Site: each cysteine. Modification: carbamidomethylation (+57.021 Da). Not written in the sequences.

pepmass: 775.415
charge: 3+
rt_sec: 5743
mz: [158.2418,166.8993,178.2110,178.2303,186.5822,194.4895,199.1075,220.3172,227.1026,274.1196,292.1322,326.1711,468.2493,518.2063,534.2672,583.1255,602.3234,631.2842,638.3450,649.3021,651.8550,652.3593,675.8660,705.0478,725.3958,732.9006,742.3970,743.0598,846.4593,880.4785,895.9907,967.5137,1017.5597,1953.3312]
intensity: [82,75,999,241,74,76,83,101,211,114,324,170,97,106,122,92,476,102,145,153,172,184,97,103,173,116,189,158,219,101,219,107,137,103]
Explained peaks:
mz,ion
292.1322,y2
326.1711,b3
468.2493,int. PELQ
518.2063,int. DK(+114.04)C
534.2672,y3
602.3234,b11^2
631.2842,y4-H2O
649.3021,y4
651.8550,b12^2
652.3593,b12^2 M+1
725.3958,b13^2
742.3970,y18^3
895.9907,b16^2
Best candidate: VPELQGLVTEHVFLLDK(+114.04)CL - 0.90
Modifications: a diglycine remnant of ubiquitin on K17 | Elemental formula: C105H170N26O31S | Protein: E3 ubiquitin-protein ligase RNF213 (RNF213, Q63HN8) | Stretches of unproven order: P2-E3, L4-H11, C18-L19

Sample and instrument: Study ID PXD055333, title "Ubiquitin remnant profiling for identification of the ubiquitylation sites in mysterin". The sample under study is from Homo sapiens. Recorded for this sample: strain: HEK293T; material: cells; genotype: mysterin wild type overexpression; extract: K-ε-GG ubiquitin remnant peptide enrichment. Peptides were generated by digestion with trypsin. Spectra were acquired by HCD fragmentation; the instrument was Orbitrap Fusion Lumos.